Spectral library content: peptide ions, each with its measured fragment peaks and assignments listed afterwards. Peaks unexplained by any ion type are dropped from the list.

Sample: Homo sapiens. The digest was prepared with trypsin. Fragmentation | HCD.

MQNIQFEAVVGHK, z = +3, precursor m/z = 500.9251
> 110.071 (int. 152) imm. H
> 120.081 (int. 999) imm. F
> 129.102 (int. 164) y1-H2O
> 130.086 (int. 110) y1-NH3
> 147.113 (int. 205) y1
> 167.093 (int. 76) GH-CO internal
> 195.088 (int. 183) GH internal
> 200.139 (int. 235) NI-CO internal
> 228.134 (int. 70) NI internal
> 242.150 (int. 42) IQ internal
> 243.080 (int. 76) b2-NH3
> 243.108 (int. 87) QN internal
> 249.123 (int. 76) FE-CO internal
> 260.106 (int. 321) b2
> 266.161 (int. 150) y2-H2O
> 277.118 (int. 113) FE internal
> 284.172 (int. 208) y2
> 294.156 (int. 133) VGH internal
> 323.183 (int. 46) y3-H2O
> 341.193 (int. 395) y3
> 356.192 (int. 105) QNI internal
> 357.122 (int. 50) b3-NH3
> 374.149 (int. 370) b3
> 422.249 (int. 59) y4-H2O
> 440.261 (int. 418) y4
> 459.238 (int. 113) a4
> 470.207 (int. 35) b4-NH3
> 487.233 (int. 245) b4
> 539.329 (int. 177) y5
> 598.267 (int. 42) b5-NH3
> 610.367 (int. 386) y6
> 615.289 (int. 65) b5
> 721.400 (int. 73) y7-H2O
> 739.410 (int. 158) y7
> 745.332 (int. 49) b6-NH3
> 762.359 (int. 45) b6
> 886.478 (int. 179) y8
> 997.508 (int. 58) y9-NH3
> 1014.537 (int. 73) y9
P(correct): 99%

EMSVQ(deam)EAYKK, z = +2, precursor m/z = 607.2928
> 102.055 (int. 189) a1
> 129.102 (int. 658) y1-H2O
> 130.086 (int. 207) y1-NH3
> 136.076 (int. 401) imm. Y
> 147.113 (int. 377) y1
> 159.113 (int. 271) SV-CO internal
> 187.108 (int. 100) SV internal
> 201.088 (int. 59) EA internal
> 233.096 (int. 710) a2
> 243.081 (int. 105) b2-H2O
> 261.091 (int. 184) b2
> 275.208 (int. 267) y2
> 292.166 (int. 193) YK internal
> 330.112 (int. 192) b3-H2O
> 330.131 (int. 100) Q(deam)EA internal
> 438.272 (int. 154) y3
> 477.250 (int. 174) y8(2+)
> 509.308 (int. 168) y4
> 598.287 (int. 477) precursor-H2O(2+)
> 638.351 (int. 313) y5
> 749.383 (int. 178) y6-H2O
> 767.393 (int. 838) y6
> 866.460 (int. 264) y7
> 953.495 (int. 999) y8
P(correct): 99%

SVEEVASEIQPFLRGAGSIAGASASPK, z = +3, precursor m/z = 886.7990
> 102.056 (int. 35) imm. E
> 120.081 (int. 44) imm. F
> 129.102 (int. 64) y1-H2O
> 147.113 (int. 68) y1
> 159.113 (int. 384) a2
> 187.108 (int. 278) b2
> 201.124 (int. 31) SI internal
> 217.082 (int. 31) SE internal
> 226.155 (int. 60) y2-H2O
> 229.119 (int. 52) VE internal
> 231.099 (int. 36) EE-CO internal
> 241.082 (int. 59) EE-H2O internal
> 242.150 (int. 34) IQ internal
> 244.166 (int. 349) y2
> 259.093 (int. 244) EE internal
> 288.120 (int. 36) ASE internal
> 298.140 (int. 54) b3-H2O
> 312.156 (int. 50) SEI-H2O internal
> 316.151 (int. 183) b3
> 330.166 (int. 32) SEI internal
> 331.198 (int. 135) y3
> 340.150 (int. 90) VEE-H2O internal
> 358.161 (int. 141) VEE internal
> 402.235 (int. 31) y4
> 417.198 (int. 53) a4
> 427.183 (int. 106) b4-H2O
> 429.199 (int. 31) EEVA internal
> 445.194 (int. 354) b4
> 489.267 (int. 60) y5
> 516.267 (int. 44) a5
> 526.252 (int. 76) b5-H2O
> 544.262 (int. 92) b5
> 597.288 (int. 61) b6-H2O
> 615.336 (int. 31) y14(2+)
> 615.833 (int. 32) y14(2+) 13C
> 617.326 (int. 77) y7
> 688.365 (int. 97) y8
> 785.430 (int. 39) y17-NH3(2+)
> 793.937 (int. 501) y17(2+)
> 813.361 (int. 40) b8-H2O
> 848.959 (int. 60) y18-H2O(2+)
> 849.457 (int. 95) y18-NH3(2+)
> 857.966 (int. 274) y18(2+)
> 914.508 (int. 373) y19(2+)
> 945.500 (int. 67) y11
> 970.025 (int. 35) y20-H2O(2+)
> 979.030 (int. 207) y20(2+)
> 1013.543 (int. 62) y21-H2O(2+)
> 1022.546 (int. 647) y21(2+)
> 1049.059 (int. 101) y22-H2O(2+)
> 1058.064 (int. 999) y22(2+)
> 1073.560 (int. 47) y13
> 1098.599 (int. 39) y23-H2O(2+)
> 1107.599 (int. 315) y23(2+)
> 1163.617 (int. 39) y24-NH3(2+)
> 1172.119 (int. 133) y24(2+)
> 1227.643 (int. 39) y25-H2O(2+)
> 1236.642 (int. 125) y25(2+)
> 1586.865 (int. 78) y17
> 1714.913 (int. 36) y18
P(correct): 99%

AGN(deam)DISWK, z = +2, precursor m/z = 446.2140
> 129.066 (int. 291) b2
> 129.102 (int. 100) y1-H2O
> 130.086 (int. 91) y1-NH3
> 147.113 (int. 204) y1
> 159.092 (int. 167) imm. W
> 173.056 (int. 48) GN(deam) internal
> 201.123 (int. 56) IS internal
> 203.066 (int. 66) N(deam)D-CO internal
> 231.061 (int. 107) N(deam)D internal
> 246.123 (int. 84) SW-CO internal
> 274.118 (int. 82) SW internal
> 288.082 (int. 132) GN(deam)D internal
> 315.181 (int. 30) y2-H2O
> 316.167 (int. 43) y2-NH3
> 333.192 (int. 419) y2
> 344.145 (int. 36) N(deam)DI internal
> 359.119 (int. 60) b4
> 382.184 (int. 29) y6(2+)
> 402.213 (int. 33) y3-H2O
> 420.224 (int. 649) y3
> 431.176 (int. 41) N(deam)DIS internal
> 515.297 (int. 48) y4-H2O
> 533.308 (int. 543) y4
> 648.335 (int. 377) y5
> 746.341 (int. 35) y6-NH3
> 763.362 (int. 578) y6
> 802.374 (int. 94) y7-H2O
> 820.383 (int. 999) y7
P(correct): 99%